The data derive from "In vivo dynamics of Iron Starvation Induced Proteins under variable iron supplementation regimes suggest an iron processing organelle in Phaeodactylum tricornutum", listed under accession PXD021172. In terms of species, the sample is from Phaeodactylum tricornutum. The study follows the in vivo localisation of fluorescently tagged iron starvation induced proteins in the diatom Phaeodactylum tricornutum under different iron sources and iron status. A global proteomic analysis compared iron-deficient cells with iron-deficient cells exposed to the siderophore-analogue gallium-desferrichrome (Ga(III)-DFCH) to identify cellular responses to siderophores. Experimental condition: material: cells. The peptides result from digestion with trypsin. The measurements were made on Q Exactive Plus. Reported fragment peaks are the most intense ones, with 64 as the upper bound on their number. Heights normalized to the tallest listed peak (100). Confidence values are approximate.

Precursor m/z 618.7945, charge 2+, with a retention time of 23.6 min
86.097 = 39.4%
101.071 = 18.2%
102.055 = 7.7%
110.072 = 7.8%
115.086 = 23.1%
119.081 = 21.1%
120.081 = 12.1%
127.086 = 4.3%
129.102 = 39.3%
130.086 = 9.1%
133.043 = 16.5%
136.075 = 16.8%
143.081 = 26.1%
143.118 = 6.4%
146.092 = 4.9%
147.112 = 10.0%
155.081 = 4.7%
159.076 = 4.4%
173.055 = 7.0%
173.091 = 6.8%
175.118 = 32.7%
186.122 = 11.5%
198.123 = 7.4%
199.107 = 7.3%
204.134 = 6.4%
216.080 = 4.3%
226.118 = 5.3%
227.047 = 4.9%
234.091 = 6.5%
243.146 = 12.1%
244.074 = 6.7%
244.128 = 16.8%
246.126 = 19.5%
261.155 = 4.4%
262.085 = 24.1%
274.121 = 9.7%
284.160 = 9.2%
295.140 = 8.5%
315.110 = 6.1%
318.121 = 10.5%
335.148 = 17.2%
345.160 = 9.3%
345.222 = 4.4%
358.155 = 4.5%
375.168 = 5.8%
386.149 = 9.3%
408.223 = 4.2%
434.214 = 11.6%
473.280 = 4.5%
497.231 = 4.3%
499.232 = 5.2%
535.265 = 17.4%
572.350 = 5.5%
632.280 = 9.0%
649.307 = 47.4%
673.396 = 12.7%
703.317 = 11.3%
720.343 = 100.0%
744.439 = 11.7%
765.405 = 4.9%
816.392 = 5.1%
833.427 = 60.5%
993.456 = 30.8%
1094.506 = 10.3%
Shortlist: {"AATC[+57.0215]LANTVC[+57.0215]R": 0.99}
Molecular formula: C48H85N17O17S2
Theoretical neutral mass: 1235.5751 Da
Explained intensity: 66%
Backbone bonds with an ion: 9 of 10
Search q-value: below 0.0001
Taxon: Phaeodactylum tricornutum
Interpreted peaks: 720.343 -> y6, 833.427 -> y7, 649.307 -> y5, 86.097 -> L/I immonium, 175.118 -> y1, 993.456 -> y8, 143.081 -> b2, 262.085 -> internal-TC[+57.0215], 115.086 -> a2, 246.126 -> internal-C[+57.0215]L-CO, 535.265 -> y4, 335.148 -> y2, 244.128 -> b3, 133.043 -> C(cam) immonium, 434.214 -> y3, 703.317 -> y6-NH3, 318.121 -> y2-NH3, 1094.506 -> y9, 274.121 -> internal-C[+57.0215]L, 386.149 -> b4-H2O, 345.160 -> internal-C[+57.0215]LA, 632.280 -> y5-NH3, 173.091 -> internal-AT, 244.074 -> internal-TC[+57.0215]-H2O, 234.091 -> internal-TC[+57.0215]-CO, 375.168 -> internal-TC[+57.0215]L, 226.118 -> b3-H2O, 499.232 -> b5-H2O, 155.081 -> internal-AT-H2O, 497.231 -> y8²⁺